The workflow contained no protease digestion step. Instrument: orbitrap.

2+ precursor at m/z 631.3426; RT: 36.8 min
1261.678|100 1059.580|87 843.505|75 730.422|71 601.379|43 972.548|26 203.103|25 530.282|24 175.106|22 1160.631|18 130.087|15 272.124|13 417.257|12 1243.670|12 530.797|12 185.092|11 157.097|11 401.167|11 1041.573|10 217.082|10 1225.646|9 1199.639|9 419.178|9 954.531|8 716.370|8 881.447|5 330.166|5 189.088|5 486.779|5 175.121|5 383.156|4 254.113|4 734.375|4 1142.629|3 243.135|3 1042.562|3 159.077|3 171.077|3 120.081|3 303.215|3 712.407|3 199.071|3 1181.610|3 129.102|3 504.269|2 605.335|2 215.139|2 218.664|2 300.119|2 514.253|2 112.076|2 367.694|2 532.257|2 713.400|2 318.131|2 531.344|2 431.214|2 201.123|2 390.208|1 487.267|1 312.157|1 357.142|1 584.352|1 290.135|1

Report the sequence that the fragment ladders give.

The uncharged mass of the precursor at m/z 631.3426 (2+) is 1260.671 Da.

Reading the y ions from the C-terminus, with water plus a proton (19.018) as the start:
y1 175.121: +156.103 = R
y2 303.215: +128.094 = K
y3 417.257: +114.042 = N
y5 601.379: +184.122 = perhaps A + L/I (order unknown)
y6 730.422: +129.043 = E
y7 843.505: +113.083 = L/I
y8 972.548: +129.043 = E
y9 1059.580: +87.032 = S
y10 1160.631: +101.051 = T
From: last y ion; to: whole peptide (MH+); difference: 101.05 = T

With a proton (1.007) as the starting point, the b ladder from the N-terminus reads:
b2 203.103: +202.096 = perhaps A + M, or C + V, or T + T (order unknown)
b3 290.135: +87.032 = S
b4 419.178: +129.043 = E
b5 532.257: +113.079 = L/I

Result: TTSELE{184.122}NKR, incomplete where a mass is shown. Each L may be isoleucine.

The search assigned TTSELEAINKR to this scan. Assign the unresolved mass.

184.122 Da is AI, whose residues add up to 184.121.
Whole peptide: calculated 1260.667 Da, measured 1260.671.

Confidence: 0.99
Annotated peaks: 175.121 is y1; 303.215 is y2; 417.257 is y3; 601.379 is y5; 730.422 is y6; 843.505 is y7; 972.548 is y8; 486.779 is y8^2; 1059.580 is y9; 1160.631 is y10; 203.103 is b2; 290.135 is b3; 419.178 is b4; 532.257 is b5; 584.352 is y5-NH3; 712.407 is y6-H2O; 713.400 is y6-NH3; 954.531 is y8-H2O; 1041.573 is y9-H2O; 1042.562 is y9-NH3; 185.092 is b2-H2O; 272.124 is b3-H2O; 401.167 is b4-H2O; 514.253 is b5-H2O; 175.106 is a2; 504.269 is a5; 1261.678 is precursor; 171.077 is TS-H2O internal; 189.088 is TS internal; 199.071 is SE-H2O internal; 215.139 is EL-CO internal; 217.082 is SE internal; 243.135 is EL internal; 300.119 is TSE-H2O internal; 312.157 is SEL-H2O internal; 318.131 is TSE internal; 330.166 is SEL internal; 431.214 is TSEL internal